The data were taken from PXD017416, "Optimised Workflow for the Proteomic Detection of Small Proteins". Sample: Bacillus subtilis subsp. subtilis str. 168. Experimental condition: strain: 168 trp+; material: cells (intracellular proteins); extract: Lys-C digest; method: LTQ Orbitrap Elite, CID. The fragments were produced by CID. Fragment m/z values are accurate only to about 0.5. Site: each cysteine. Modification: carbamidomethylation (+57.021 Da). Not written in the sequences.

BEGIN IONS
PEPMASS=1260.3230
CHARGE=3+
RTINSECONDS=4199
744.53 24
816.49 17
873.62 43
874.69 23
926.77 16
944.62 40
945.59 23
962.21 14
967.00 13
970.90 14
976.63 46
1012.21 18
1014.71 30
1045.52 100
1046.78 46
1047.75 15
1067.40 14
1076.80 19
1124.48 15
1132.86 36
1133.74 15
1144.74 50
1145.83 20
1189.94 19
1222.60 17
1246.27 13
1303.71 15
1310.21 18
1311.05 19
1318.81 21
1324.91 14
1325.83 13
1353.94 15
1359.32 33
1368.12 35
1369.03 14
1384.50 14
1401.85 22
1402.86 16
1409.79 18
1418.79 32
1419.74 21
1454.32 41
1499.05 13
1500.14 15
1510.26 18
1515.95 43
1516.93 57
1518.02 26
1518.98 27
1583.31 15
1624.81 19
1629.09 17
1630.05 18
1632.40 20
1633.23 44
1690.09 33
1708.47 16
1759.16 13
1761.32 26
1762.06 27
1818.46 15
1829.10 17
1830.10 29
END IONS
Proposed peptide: LN(deam)GGAM(ox)RVPTPNVSLVDLVAELNQEVTAEEVNAALK
P(correct): 70%
Could also be: -
Neutral mass: 3777.947 Da
Ions assigned: 744.53 y7+, 816.49 b8+, 873.62 y8+, 874.69 y8+ isotope, 926.77 b18++, 944.62 y9+, 945.59 y9+ isotope, 1014.71 b10+, 1045.52 y10+, 1132.86 b22++, 1144.74 y11+, 1145.83 y11+ isotope, 1189.94 b23++, 1324.91 b13+, 1325.83 b13+ isotope, 1368.12 b26++, 1401.85 y13+, 1402.86 y13+ isotope, 1515.95 y14+, 1629.09 y15+, 1630.05 y15+ isotope, 1632.40 b31++, 1829.10 y17+